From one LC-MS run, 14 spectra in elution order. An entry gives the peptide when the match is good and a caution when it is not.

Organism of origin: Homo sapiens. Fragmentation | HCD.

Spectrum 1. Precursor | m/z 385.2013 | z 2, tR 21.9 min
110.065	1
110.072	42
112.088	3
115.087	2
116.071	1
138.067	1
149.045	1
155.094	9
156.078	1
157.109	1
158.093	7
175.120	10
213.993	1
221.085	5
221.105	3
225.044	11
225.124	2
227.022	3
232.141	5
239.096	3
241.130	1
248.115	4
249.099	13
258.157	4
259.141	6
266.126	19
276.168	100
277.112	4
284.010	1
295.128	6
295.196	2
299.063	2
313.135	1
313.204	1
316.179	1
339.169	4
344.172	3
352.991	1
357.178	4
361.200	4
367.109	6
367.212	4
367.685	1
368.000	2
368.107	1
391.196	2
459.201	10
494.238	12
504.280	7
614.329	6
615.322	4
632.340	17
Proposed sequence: HQLDTR 99%
Labelled peaks:
175.120 → y1
276.168 → y2
391.196 → y3
504.280 → y4
632.340 → y5
266.126 → b2
494.238 → b4
157.109 → y1-H2O
158.093 → y1-NH3
258.157 → y2-H2O
259.141 → y2-NH3
614.329 → y5-H2O
248.115 → b2-H2O
249.099 → b2-NH3
361.200 → b3-H2O
357.178 → int. QLD
110.072 → immonium H
112.088 → immonium R-NH3

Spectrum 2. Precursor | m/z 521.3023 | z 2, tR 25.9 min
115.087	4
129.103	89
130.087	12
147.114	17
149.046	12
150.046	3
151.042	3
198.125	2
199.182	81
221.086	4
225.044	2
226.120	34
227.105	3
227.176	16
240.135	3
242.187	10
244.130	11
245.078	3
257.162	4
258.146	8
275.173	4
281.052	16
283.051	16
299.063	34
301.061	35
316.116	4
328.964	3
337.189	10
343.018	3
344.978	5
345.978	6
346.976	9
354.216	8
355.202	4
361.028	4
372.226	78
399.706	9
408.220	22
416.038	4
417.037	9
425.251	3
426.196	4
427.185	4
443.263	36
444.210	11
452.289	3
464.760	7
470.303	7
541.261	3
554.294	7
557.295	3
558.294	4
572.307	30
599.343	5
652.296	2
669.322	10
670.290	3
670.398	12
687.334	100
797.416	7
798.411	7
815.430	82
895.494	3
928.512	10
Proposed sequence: LLKDEAPQK 99%
Labelled peaks:
147.114 → y1
275.173 → y2
372.226 → y3
443.263 → y4
572.307 → y5
687.334 → y6
815.430 → y7
408.220 → y7^2+
928.512 → y8
464.760 → y8^2+
227.176 → b2
470.303 → b4
599.343 → b5
895.494 → b8
129.103 → y1-H2O
130.087 → y1-NH3
257.162 → y2-H2O
258.146 → y2-NH3
354.216 → y3-H2O
355.202 → y3-NH3
425.251 → y4-H2O
554.294 → y5-H2O
669.322 → y6-H2O
797.416 → y7-H2O
798.411 → y7-NH3
399.706 → y7-NH3^2+
452.289 → b4-H2O
199.182 → a2
198.125 → int. PQ-CO
226.120 → int. PQ
242.187 → int. LK
244.130 → int. KD
245.078 → int. DE
316.116 → int. DEA
444.210 → int. KDEA

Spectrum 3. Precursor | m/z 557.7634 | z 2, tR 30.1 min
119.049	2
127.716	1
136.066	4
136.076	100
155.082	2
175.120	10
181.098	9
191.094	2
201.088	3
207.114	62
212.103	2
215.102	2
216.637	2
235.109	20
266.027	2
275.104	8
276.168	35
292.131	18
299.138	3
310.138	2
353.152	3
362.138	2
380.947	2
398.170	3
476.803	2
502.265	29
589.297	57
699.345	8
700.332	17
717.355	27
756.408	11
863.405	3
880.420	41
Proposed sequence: AYYQSPETR 99%
Labelled peaks:
175.120 → y1
276.168 → y2
502.265 → y4
589.297 → y5
717.355 → y6
880.420 → y7
235.109 → b2
398.170 → b3
699.345 → y6-H2O
700.332 → y6-NH3
207.114 → a2
292.131 → int. YQ
136.076 → immonium Y

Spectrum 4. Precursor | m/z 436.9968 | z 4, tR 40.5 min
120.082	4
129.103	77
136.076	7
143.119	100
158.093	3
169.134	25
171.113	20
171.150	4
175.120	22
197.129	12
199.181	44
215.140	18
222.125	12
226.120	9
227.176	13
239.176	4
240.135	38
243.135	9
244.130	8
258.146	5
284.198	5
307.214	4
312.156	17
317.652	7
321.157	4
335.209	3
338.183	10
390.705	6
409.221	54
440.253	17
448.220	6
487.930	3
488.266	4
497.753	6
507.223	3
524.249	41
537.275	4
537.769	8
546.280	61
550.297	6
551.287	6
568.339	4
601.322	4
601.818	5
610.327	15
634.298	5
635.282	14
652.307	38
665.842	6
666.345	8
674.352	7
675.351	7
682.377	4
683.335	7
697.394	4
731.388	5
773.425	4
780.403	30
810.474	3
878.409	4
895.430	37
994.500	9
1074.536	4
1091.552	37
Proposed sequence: GLILEKPVDKQDAYR 99%
Labelled peaks:
175.120 → y1
338.183 → y2
409.221 → y3
524.249 → y4
652.307 → y5
780.403 → y6
390.705 → y6^2+
895.430 → y7
448.220 → y7^2+
994.500 → y8
497.753 → y8^2+
1091.552 → y9
546.280 → y9^2+
610.327 → y10^2+
731.388 → y12^2+
487.930 → y12^3+
171.113 → b2
284.198 → b3
158.093 → y1-NH3
321.157 → y2-NH3
507.223 → y4-NH3
634.298 → y5-H2O
635.282 → y5-NH3
317.652 → y5-H2O^2+
878.409 → y7-NH3
537.275 → y9-H2O^2+
537.769 → y9-NH3^2+
601.322 → y10-H2O^2+
601.818 → y10-NH3^2+
665.842 → y11-H2O^2+
143.119 → a2
169.134 → int. PV-CO
197.129 → int. PV
199.181 → int. LI-CO
215.140 → int. LE-CO
227.176 → int. LI
240.135 → int. EK-H2O
243.135 → int. LE
244.130 → int. DK
258.146 → int. EK
312.156 → int. PVD
440.253 → int. KPVD
683.335 → int. PVDKQD
136.076 → immonium Y
488.266 → y12^3+ 13C
666.345 → y11-H2O^2+ 13C

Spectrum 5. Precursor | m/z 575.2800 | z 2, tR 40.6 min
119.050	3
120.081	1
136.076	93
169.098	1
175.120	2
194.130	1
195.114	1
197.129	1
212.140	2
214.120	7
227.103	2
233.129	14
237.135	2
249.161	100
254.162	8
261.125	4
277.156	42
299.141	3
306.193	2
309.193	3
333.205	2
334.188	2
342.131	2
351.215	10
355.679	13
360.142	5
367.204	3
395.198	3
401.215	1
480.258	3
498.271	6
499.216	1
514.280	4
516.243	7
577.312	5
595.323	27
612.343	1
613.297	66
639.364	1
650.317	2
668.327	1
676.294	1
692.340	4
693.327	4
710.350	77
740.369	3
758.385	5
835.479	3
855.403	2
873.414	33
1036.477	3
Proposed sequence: LYYPPRPED 90%
Labelled peaks:
360.142 → y3
516.243 → y4
613.297 → y5
710.350 → y6
355.679 → y6^2+
873.414 → y7
1036.477 → y8
277.156 → b2
342.131 → y3-H2O
499.216 → y4-NH3
692.340 → y6-H2O
693.327 → y6-NH3
855.403 → y7-H2O
249.161 → a2
195.114 → int. PP
227.103 → int. PE
233.129 → int. YP-CO
254.162 → int. PR
261.125 → int. YP
351.215 → int. PPR
480.258 → int. PRPE
514.280 → int. YPPR
577.312 → int. PPRPE
136.076 → immonium Y

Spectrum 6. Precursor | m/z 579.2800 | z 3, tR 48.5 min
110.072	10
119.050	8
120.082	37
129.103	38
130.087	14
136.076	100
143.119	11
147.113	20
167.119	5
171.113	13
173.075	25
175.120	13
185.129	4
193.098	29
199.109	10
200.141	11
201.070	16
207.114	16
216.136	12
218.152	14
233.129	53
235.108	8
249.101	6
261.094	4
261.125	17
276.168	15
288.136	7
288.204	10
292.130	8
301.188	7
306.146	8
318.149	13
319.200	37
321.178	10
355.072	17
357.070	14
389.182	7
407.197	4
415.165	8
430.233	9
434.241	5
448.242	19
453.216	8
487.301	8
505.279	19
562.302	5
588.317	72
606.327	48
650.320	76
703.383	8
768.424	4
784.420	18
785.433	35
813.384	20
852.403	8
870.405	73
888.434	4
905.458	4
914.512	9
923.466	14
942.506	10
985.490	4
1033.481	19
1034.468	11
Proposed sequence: KASFATPYGYAMETAK 90%
Labelled peaks:
147.113 → y1
218.152 → y2
319.200 → y3
448.242 → y4
650.320 → y6
813.384 → y7
407.197 → y7^2+
870.405 → y8
1033.481 → y9
200.141 → b2
434.241 → b4
505.279 → b5
606.327 → b6
703.383 → b7
923.466 → b9
129.103 → y1-H2O
130.087 → y1-NH3
301.188 → y3-H2O
430.233 → y4-H2O
852.403 → y8-H2O
588.317 → b6-H2O
905.458 → b9-H2O
171.113 → int. TP-CO
199.109 → int. TP
207.114 → int. SF-CO
233.129 → int. PY-CO
235.108 → int. SF
261.125 → int. PY
288.136 → int. ASF-H2O
292.130 → int. GYA
306.146 → int. ASF
318.149 → int. PYG
120.082 → immonium F
136.076 → immonium Y

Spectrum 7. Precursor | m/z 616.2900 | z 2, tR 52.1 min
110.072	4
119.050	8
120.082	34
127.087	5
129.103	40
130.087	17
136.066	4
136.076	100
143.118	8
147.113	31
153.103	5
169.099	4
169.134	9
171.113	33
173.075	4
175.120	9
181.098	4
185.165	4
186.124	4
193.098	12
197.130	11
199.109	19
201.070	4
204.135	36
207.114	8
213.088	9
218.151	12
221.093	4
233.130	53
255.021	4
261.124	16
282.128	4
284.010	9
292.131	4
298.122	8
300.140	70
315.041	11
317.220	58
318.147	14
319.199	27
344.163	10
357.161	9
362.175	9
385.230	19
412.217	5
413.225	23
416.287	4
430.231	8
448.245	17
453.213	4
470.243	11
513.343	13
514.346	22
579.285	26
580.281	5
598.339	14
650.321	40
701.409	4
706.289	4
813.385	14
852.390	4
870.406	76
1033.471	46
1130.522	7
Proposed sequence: TPYGYAMETAK 99%
Labelled peaks:
147.113 → y1
218.151 → y2
319.199 → y3
448.245 → y4
579.285 → y5
650.321 → y6
813.385 → y7
870.406 → y8
1033.471 → y9
1130.522 → y10
199.109 → b2
362.175 → b3
129.103 → y1-H2O
130.087 → y1-NH3
430.231 → y4-H2O
852.390 → y8-H2O
181.098 → b2-H2O
344.163 → b3-H2O
171.113 → a2
193.098 → int. YG-CO
221.093 → int. YG
233.130 → int. PY-CO
261.124 → int. PY
292.131 → int. GYA
318.147 → int. PYG
136.076 → immonium Y

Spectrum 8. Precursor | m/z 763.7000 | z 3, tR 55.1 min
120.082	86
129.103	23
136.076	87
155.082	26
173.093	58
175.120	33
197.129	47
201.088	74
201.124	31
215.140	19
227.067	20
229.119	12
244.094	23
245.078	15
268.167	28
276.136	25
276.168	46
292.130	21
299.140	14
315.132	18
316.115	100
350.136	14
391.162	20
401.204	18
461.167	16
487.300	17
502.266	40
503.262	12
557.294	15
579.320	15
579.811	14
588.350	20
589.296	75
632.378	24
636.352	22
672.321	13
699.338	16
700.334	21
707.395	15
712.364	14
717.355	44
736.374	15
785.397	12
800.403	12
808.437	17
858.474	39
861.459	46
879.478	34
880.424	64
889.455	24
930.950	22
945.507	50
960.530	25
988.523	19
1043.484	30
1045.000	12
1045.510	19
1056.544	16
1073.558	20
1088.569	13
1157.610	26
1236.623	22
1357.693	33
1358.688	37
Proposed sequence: [+43.0058]-GKKAEDLFQDAYYQSPETR 99%
Labelled peaks:
175.120 → y1
276.168 → y2
502.266 → y4
589.296 → y5
717.355 → y6
880.424 → y7
1043.484 → y8
699.338 → y6-H2O
700.334 → y6-NH3
315.132 → int. QDA
316.115 → int. AED
350.136 → int. DAY
391.162 → int. FQD
120.082 → immonium F
136.076 → immonium Y

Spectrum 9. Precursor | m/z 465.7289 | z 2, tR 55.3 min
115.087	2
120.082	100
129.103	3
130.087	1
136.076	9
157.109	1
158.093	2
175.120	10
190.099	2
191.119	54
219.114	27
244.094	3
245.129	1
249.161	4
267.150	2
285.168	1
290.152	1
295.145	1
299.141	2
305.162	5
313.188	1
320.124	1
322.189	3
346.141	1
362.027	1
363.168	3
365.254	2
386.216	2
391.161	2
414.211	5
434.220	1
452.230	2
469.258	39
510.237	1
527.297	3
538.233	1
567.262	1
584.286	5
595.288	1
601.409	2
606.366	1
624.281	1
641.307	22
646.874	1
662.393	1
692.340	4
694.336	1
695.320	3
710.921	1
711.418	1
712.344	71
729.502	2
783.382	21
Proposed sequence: FAAGDFFR 99%
Labelled peaks:
175.120 → y1
322.189 → y2
469.258 → y3
584.286 → y4
641.307 → y5
712.344 → y6
783.382 → y7
219.114 → b2
290.152 → b3
157.109 → y1-H2O
158.093 → y1-NH3
305.162 → y2-NH3
452.230 → y3-NH3
567.262 → y4-NH3
624.281 → y5-NH3
694.336 → y6-H2O
695.320 → y6-NH3
191.119 → a2
244.094 → int. AGD
267.150 → int. FF-CO
295.145 → int. FF
320.124 → int. GDF
391.161 → int. AGDF
120.082 → immonium F

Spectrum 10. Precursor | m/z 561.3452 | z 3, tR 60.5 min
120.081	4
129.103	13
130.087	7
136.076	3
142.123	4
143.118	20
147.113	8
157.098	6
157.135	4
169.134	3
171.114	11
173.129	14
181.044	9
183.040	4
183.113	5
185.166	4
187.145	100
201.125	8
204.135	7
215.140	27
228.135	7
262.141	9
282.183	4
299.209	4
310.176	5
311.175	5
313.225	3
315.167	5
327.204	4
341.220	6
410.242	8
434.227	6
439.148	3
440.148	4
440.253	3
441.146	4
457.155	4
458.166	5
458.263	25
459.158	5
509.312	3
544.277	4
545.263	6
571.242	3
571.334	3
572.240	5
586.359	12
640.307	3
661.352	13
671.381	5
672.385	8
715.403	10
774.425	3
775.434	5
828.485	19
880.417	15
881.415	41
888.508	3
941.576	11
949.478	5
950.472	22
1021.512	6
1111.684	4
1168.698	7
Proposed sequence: TIVTVGGLILEKPVDK 99%
Labelled peaks:
147.113 → y1
262.141 → y2
458.263 → y4
586.359 → y5
715.403 → y6
828.485 → y7
941.576 → y8
1111.684 → y10
1168.698 → y11
215.140 → b2
129.103 → y1-H2O
130.087 → y1-NH3
440.253 → y4-H2O
187.145 → a2
143.118 → int. GL-CO
157.098 → int. VG
171.114 → int. GL
173.129 → int. VT-CO
183.113 → int. VT-H2O
201.125 → int. VT
228.135 → int. GGL
315.167 → int. TVGG
327.204 → int. VGGL
341.220 → int. GGLI

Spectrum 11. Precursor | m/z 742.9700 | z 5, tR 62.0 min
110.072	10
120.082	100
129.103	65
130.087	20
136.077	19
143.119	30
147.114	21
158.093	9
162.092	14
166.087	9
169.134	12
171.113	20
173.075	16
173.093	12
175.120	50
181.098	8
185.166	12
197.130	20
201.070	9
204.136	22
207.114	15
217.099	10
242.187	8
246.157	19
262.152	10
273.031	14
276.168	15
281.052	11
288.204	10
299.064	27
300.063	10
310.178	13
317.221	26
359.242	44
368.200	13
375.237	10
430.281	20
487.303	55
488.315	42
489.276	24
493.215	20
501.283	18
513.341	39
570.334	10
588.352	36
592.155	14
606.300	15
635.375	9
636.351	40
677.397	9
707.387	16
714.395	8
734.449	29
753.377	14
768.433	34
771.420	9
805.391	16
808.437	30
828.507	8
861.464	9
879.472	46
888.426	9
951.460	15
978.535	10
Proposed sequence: QSPETRLRFMRAMHGMTKLTAC[+57.0215]QVATAFNLSR as its M+1 isotope 55%; else QSPETRLRFMRAMHGMTKLTAC[+57.0215]Q[+0.9840]VATAFNLSR 20%; else Q[+0.9840]SPETRLRFMRAMHGMTKLTAC[+57.0215]QVATAFNLSR 15%
Labelled peaks for the first candidate:
175.120 → y1
262.152 → y2
375.237 → y3
489.276 → y4
636.351 → y5
707.387 → y6
808.437 → y7
879.472 → y8
978.535 → y9
158.093 → y1-NH3
861.464 → y8-H2O
110.072 → immonium H
120.082 → immonium F

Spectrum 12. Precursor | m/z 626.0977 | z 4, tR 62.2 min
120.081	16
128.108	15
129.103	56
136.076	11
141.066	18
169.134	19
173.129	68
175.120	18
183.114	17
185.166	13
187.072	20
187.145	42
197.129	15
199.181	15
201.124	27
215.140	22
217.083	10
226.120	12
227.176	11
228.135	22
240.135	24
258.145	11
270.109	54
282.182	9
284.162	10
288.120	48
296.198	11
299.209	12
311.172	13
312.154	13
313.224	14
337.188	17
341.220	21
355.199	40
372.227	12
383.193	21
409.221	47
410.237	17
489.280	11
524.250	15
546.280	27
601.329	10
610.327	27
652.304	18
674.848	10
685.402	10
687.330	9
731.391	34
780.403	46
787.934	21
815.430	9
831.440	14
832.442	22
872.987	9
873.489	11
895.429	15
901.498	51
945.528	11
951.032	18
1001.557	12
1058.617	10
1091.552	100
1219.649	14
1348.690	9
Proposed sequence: ADTIVTVGGLILEKPVDKQDAYR 99%
Labelled peaks:
175.120 → y1
409.221 → y3
524.250 → y4
652.304 → y5
780.403 → y6
895.429 → y7
1091.552 → y9
546.280 → y9^2+
1219.649 → y10
610.327 → y10^2+
1348.690 → y11
674.848 → y11^2+
731.391 → y12^2+
787.934 → y13^2+
872.987 → y15^2+
901.498 → y16^2+
951.032 → y17^2+
1001.557 → y18^2+
187.072 → b2
288.120 → b3
270.109 → b3-H2O
383.193 → b4-H2O
169.134 → int. PV-CO
173.129 → int. VT-CO
183.114 → int. VT-H2O
187.145 → int. TI-CO
197.129 → int. PV
199.181 → int. LI-CO
201.124 → int. VT
215.140 → int. TI
217.083 → int. DT
227.176 → int. LI
228.135 → int. GGL
240.135 → int. EK-H2O
258.145 → int. EK
312.154 → int. PVD
337.188 → int. EKP-H2O
341.220 → int. GGLI
355.199 → int. EKP
136.076 → immonium Y
873.489 → y15^2+ 13C

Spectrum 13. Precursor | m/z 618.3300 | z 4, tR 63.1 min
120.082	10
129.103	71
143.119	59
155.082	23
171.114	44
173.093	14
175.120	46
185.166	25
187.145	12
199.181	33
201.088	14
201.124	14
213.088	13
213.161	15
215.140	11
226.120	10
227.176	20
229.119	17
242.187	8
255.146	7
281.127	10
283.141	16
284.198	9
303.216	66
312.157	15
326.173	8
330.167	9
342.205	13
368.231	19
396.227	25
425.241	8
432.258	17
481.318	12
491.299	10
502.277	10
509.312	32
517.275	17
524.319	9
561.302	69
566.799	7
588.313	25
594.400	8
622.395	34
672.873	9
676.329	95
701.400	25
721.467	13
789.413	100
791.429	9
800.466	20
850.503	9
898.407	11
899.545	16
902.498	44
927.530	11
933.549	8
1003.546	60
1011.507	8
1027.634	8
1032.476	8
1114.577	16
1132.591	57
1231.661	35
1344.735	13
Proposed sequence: [+42.0106]-AESC[+57.0215]KPGAGLLLVETLLDEEKR 98%
Labelled peaks:
175.120 → y1
303.216 → y2
432.258 → y3
561.302 → y4
676.329 → y5
789.413 → y6
902.498 → y7
1003.546 → y8
502.277 → y8^2+
1132.591 → y9
566.799 → y9^2+
1231.661 → y10
1344.735 → y11
672.873 → y11^2+
1114.577 → y9-H2O
1011.507 → b19-NH3^2+
143.119 → int. GL-CO
155.082 → int. PG
171.114 → int. GL
185.166 → int. LV-CO
187.145 → int. TL-CO
199.181 → int. LL-CO
201.124 → int. VE-CO
213.161 → int. LV
215.140 → int. TL
226.120 → int. PGA
227.176 → int. LL
229.119 → int. VE
283.141 → int. PGAG
284.198 → int. GLL
312.157 → int. VET-H2O
330.167 → int. VET
342.205 → int. LVE
396.227 → int. PGAGL
509.312 → int. PGAGLL

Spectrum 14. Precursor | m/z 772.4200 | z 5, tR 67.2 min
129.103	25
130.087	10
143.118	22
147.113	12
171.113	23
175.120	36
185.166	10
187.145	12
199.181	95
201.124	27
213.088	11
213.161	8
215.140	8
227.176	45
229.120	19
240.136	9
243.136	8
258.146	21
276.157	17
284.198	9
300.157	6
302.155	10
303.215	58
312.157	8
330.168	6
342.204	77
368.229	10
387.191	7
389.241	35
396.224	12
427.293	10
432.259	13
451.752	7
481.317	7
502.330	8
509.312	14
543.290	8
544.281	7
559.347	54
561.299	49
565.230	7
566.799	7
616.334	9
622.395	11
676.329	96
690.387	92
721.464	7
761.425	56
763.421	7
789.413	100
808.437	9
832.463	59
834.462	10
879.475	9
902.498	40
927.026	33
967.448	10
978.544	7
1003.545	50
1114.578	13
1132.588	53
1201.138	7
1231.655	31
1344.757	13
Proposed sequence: [+42.0106]-PDDKVHKLLSRVAESC[+57.0215]KPGAGLLLVETLLDEEKR 90%
Labelled peaks:
175.120 → y1
303.215 → y2
432.259 → y3
561.299 → y4
676.329 → y5
789.413 → y6
902.498 → y7
451.752 → y7^2+
1003.545 → y8
1132.588 → y9
566.799 → y9^2+
1231.655 → y10
616.334 → y10^2+
927.026 → y17^2+
1201.138 → b22^2+
543.290 → y4-H2O
1114.578 → y9-H2O
143.118 → int. VA-CO
171.113 → int. VA
185.166 → int. LV-CO
187.145 → int. TL-CO
199.181 → int. LL-CO
201.124 → int. LS
213.161 → int. LV
215.140 → int. TL
227.176 → int. LL
229.120 → int. VE
240.136 → int. EK-H2O
258.146 → int. EK
284.198 → int. GLL
300.157 → int. VAE
312.157 → int. VET-H2O
330.168 → int. VET
342.204 → int. LVE
387.191 → int. EEK
396.224 → int. PGAGL
509.312 → int. PGAGLL